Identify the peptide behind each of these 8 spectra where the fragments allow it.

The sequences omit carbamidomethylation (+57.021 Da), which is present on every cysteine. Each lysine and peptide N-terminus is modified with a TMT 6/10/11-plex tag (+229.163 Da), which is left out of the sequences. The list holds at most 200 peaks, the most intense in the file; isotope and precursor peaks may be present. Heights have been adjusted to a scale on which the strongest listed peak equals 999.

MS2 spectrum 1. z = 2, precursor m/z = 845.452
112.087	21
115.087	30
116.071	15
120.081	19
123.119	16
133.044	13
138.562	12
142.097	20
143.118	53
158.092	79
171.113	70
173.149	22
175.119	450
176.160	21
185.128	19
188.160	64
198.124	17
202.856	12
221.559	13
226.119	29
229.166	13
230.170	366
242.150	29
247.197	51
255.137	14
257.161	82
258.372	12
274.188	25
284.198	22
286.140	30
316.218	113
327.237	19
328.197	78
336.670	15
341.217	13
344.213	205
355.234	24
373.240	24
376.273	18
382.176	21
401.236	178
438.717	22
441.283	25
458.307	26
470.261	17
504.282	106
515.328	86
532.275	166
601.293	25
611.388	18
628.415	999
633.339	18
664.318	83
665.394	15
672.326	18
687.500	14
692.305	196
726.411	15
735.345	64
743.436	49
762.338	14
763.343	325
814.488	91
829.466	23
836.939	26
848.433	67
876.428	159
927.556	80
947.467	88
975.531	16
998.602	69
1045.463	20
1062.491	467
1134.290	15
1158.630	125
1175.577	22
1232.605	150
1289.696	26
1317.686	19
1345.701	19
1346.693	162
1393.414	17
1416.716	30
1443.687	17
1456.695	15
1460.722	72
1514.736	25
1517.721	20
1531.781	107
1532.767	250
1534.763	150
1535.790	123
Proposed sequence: NGMCAIADLGLAVR (very strong, 99%)
Mods: only the fixed ones | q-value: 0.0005 | Neutral mass: 1688.889 Da
Peak identities: 112.087 [immonium R-NH3], 133.044 [immonium C(cam)], 143.118 [internal LG-CO], 158.092 [y1-NH3+], 171.113 [internal LG], 175.119 [y1+], 185.128 [internal AI], 230.170 [tag ion], 242.150 [internal GLA], 257.161 [y2-NH3+], 274.188 [y2+], 284.198 [internal LGL], 286.140 [internal DLG], 316.218 [a1+], 328.197 [y3-NH3+], 341.217 [internal GLAV], 344.213 [b1+], 355.234 [internal LGLA], 373.240 [a2+], 401.236 [b2+], 441.283 [y4-NH3+], 458.307 [y4+], 504.282 [a3+], 515.328 [y5+], 532.275 [b3+], 611.388 [y6-NH3+], 628.415 [y6+], 692.305 [b4+], 726.411 [y7-NH3+], 735.345 [a5+], 743.436 [y7+], 763.343 [b5+], 814.488 [y8+], 836.939 [precursor-NH3++], 848.433 [a6+], 876.428 [b6+], 927.556 [y9+], 947.467 [b7+], 998.602 [y10+], 1045.463 [b8-NH3+], 1062.491 [b8+], 1158.630 [y11+], 1175.577 [b9+], 1232.605 [b10+], 1346.693 [y13+], 1416.716 [b12+]

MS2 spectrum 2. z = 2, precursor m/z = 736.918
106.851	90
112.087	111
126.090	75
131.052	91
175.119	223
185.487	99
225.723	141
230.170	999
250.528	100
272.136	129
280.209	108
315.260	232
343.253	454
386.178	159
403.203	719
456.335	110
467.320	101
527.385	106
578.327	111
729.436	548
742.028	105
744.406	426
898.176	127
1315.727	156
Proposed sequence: LLASDLLDNNR (very strong, 99%)
Mods: only the fixed ones | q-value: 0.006 | Neutral mass: 1471.821 Da
Peak identities: 112.087 [immonium R-NH3], 175.119 [y1+], 230.170 [tag ion], 272.136 [y2-NH3+], 315.260 [a1+], 343.253 [b1+], 386.178 [y3-NH3+], 403.203 [y3+], 456.335 [b2+], 527.385 [b3+], 729.436 [b5+], 744.406 [y6+]

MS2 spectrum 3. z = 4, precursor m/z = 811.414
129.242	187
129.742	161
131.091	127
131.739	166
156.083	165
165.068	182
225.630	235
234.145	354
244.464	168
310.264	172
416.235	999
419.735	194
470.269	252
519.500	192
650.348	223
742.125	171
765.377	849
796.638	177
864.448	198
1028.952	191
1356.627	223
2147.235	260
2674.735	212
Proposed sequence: GEPHDVAPNGPSAGGLAIPQSSSSSSRPPTR (weak, 60%)
Neutral mass: 3241.627 Da
Peak identities: 416.235 [b2+], 470.269 [y4+], 650.348 [b4+], 765.377 [b5+], 864.448 [b6+]

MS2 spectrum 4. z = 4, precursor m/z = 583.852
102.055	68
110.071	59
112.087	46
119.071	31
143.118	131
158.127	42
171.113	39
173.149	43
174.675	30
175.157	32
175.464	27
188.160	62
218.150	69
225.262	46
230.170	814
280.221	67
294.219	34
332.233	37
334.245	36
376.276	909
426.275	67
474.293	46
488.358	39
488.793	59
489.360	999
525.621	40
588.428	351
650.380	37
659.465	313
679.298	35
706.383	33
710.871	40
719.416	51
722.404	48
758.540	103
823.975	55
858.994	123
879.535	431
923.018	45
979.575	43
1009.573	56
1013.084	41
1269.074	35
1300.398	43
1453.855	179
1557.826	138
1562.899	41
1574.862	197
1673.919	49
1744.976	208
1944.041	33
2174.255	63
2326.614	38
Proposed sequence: KYEPPRSEEVAVLK (very strong, 99%)
Mods: only the fixed ones | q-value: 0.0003 | Neutral mass: 2331.379 Da
Peak identities: 102.055 [immonium E], 112.087 [immonium R-NH3], 143.118 [internal VA-CO], 171.113 [internal VA], 230.170 [tag ion], 294.219 [b1++], 376.276 [y1+], 488.793 [b4++], 489.360 [y2+], 525.621 [b9+++], 588.428 [y3+], 650.380 [b7-NH3++], 659.465 [y4+], 758.540 [y5+], 879.535 [b3+], 1453.855 [y11+], 1557.826 [b9-NH3+], 1574.862 [b9+], 1673.919 [b10+], 1744.976 [b11+]

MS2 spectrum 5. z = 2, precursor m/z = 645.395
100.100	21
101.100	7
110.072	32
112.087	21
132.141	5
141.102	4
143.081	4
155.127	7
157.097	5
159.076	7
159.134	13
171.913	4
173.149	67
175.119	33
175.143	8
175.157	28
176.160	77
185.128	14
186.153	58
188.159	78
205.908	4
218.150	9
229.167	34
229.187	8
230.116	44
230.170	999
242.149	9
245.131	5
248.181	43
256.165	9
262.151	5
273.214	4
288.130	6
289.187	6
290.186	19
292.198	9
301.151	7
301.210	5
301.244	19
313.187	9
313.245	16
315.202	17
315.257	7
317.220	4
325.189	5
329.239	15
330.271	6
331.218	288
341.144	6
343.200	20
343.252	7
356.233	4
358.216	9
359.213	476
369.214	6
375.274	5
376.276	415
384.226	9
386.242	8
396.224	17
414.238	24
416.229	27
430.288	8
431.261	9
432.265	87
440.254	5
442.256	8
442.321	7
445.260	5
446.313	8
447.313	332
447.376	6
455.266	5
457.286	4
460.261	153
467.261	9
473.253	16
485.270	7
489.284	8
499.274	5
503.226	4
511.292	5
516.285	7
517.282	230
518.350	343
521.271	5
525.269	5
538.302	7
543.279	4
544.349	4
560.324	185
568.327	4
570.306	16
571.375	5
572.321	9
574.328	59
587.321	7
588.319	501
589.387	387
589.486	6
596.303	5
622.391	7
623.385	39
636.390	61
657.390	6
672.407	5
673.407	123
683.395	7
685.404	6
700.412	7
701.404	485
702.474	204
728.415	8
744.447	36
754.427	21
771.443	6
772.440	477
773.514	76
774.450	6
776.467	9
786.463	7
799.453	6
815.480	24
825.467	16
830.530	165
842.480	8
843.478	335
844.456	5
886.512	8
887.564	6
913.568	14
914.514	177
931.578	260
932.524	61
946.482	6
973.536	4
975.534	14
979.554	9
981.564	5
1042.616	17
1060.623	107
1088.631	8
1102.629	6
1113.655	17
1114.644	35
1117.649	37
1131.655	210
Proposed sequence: ETGALAAAK (very strong, 99%)
Mods: only the fixed ones | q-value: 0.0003 | Neutral mass: 1288.775 Da
Peak identities: 143.081 [internal AA], 159.076 [internal TG], 185.128 [internal AL], 230.116 [internal TGA], 230.170 [tag ion], 242.149 [internal GAL], 256.165 [internal ALA], 313.187 [internal GALA], 331.218 [a1+], 343.200 [internal TGAL], 359.213 [b1+], 376.276 [y1+], 430.288 [y2-NH3+], 432.265 [a2+], 447.313 [y2+], 457.286 [y8-H2O++], 460.261 [b2+], 489.284 [a3+], 499.274 [b3-H2O+], 517.282 [b3+], 518.350 [y3+], 560.324 [a4+], 570.306 [b4-H2O+], 571.375 [y4-H2O+], 588.319 [b4+], 589.387 [y4+], 636.390 [precursor-H2O++], 673.407 [a5+], 683.395 [b5-H2O+], 701.404 [b5+], 702.474 [y5+], 744.447 [a6+], 754.427 [b6-H2O+], 772.440 [b6+], 773.514 [y6+], 815.480 [a7+], 825.467 [b7-H2O+], 830.530 [y7+], 843.478 [b7+], 913.568 [y8-H2O+], 914.514 [b8+], 931.578 [y8+]

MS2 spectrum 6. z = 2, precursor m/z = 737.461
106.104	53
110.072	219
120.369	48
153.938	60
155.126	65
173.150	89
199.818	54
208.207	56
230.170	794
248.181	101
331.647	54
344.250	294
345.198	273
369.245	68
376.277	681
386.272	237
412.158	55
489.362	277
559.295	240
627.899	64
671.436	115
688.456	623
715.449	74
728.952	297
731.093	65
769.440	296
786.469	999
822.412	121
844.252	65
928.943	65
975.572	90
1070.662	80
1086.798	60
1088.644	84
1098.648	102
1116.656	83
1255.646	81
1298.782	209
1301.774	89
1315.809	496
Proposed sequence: RITADQALK (very strong, 98%)
Mods: only the fixed ones | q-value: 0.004 | Neutral mass: 1472.907 Da
Peak identities: 230.170 [tag ion], 376.277 [y1+], 386.272 [b1+], 489.362 [y2+], 671.436 [b4+], 688.456 [y4+], 728.952 [precursor-NH3++], 769.440 [b5-NH3+], 786.469 [b5+], 975.572 [y7+], 1088.644 [y8+], 1098.648 [b8+]

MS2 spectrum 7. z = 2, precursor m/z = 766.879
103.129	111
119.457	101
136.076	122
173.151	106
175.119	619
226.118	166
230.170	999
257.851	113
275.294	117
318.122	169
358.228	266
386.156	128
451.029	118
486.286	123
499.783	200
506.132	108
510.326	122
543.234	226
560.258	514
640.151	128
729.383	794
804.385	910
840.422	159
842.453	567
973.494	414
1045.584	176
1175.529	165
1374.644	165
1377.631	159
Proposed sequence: QQQDLMPQCR (very strong, 99%)
Mods: only the fixed ones | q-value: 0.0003 | Neutral mass: 1531.743 Da
Peak identities: 175.119 [y1+], 226.118 [internal PQ], 230.170 [tag ion], 318.122 [y2-NH3+], 358.228 [b1+], 486.286 [b2+], 543.234 [y4-NH3+], 560.258 [y4+], 804.385 [y6+], 842.453 [b5+], 973.494 [b6+], 1175.529 [y9+]

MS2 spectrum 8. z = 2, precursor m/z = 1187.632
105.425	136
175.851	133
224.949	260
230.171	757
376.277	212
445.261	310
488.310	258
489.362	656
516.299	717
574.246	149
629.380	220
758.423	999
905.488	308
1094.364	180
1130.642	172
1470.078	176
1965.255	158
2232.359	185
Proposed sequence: SQALEFPDQPDIAEDLK (strong, 90%)
Mods: only the fixed ones | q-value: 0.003 | Neutral mass: 2373.249 Da
Peak identities: 230.171 [tag ion], 376.277 [y1+], 445.261 [b2+], 488.310 [a3+], 489.362 [y2+], 516.299 [b3+], 629.380 [b4+], 758.423 [b5+], 905.488 [b6+]

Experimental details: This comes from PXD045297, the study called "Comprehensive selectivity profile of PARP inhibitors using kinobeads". The origin of the sample is Homo sapiens. The enzyme used for digestion was trypsin.